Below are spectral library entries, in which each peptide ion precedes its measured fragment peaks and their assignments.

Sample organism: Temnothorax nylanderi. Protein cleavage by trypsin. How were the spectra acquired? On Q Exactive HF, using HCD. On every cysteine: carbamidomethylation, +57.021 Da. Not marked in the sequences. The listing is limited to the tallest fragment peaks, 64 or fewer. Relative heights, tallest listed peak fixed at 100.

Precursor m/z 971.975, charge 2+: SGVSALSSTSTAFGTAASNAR
x=1948.660 y=13
x=1851.687 y=9
x=1604.578 y=37
x=1595.797 y=8
x=1541.768 y=13 = y16
x=1428.668 y=52 = y15
x=1378.657 y=12
x=1376.664 y=13
x=1341.652 y=21 = y14
x=1312.643 y=10
x=1255.588 y=10
x=1254.608 y=22 = y13
x=1156.460 y=14
x=1155.943 y=100
x=1153.560 y=26 = y12
x=1142.353 y=8
x=1135.547 y=8 = y12-H2O
x=1121.036 y=9
x=1107.420 y=10
x=1066.531 y=15 = y11
x=1058.887 y=12
x=1032.486 y=17
x=1023.370 y=90
x=1020.484 y=12
x=974.851 y=7
x=966.467 y=7
x=965.482 y=11 = y10
x=940.902 y=7
x=933.428 y=9
x=920.945 y=7
x=905.424 y=9
x=904.396 y=86
x=894.439 y=20 = y9
x=882.793 y=8
x=871.478 y=26
x=807.346 y=9
x=802.788 y=18
x=770.964 y=9
x=747.373 y=27 = y8
x=707.318 y=8
x=692.318 y=39
x=689.313 y=9
x=606.340 y=30
x=589.305 y=7 = y6
x=578.343 y=17
x=573.097 y=9
x=547.278 y=8
x=545.094 y=10
x=515.288 y=9 = b6
x=469.282 y=7
x=402.198 y=14 = b5
x=399.151 y=14
x=384.188 y=12 = b5-H2O
x=284.125 y=8
x=282.146 y=10
x=266.152 y=7
x=235.117 y=8
x=228.266 y=46
x=228.135 y=18
x=210.025 y=32
x=200.139 y=36
x=178.053 y=58
x=175.119 y=10 = y1
x=169.097 y=8
Conf.: 0.99